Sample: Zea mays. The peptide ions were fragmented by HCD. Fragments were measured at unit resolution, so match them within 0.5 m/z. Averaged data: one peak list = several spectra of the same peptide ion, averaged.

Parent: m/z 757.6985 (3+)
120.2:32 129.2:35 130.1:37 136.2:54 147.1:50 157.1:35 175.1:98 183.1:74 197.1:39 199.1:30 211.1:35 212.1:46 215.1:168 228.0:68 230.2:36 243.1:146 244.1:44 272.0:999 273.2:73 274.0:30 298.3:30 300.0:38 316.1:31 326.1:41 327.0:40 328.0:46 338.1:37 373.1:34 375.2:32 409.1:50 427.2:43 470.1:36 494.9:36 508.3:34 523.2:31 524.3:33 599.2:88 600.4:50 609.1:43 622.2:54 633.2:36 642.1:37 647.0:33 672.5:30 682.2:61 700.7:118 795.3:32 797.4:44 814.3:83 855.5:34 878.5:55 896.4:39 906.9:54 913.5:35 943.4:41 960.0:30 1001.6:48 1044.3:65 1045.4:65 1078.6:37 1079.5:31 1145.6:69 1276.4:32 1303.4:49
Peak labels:
175.1 y1 +R
272.0 y2 +P
599.2 y5 +PDD
300.0 y5^2
814.3 y7 +NT
943.4 y8 +E
1044.3 y9 +T
1276.4 y11 +TM
243.1 b2 +EL
470.1 b4 +IN
896.4 b8
338.1 b3-H2O
215.1 a2
Candidate: ELINPDITVTMTENTPDDPR (99%)
Elemental formula: C95H155N25O37S
Calculated monoisotopic mass: 2270.0736 Da
Intensity explained: 46%
Bond coverage: 10 of 19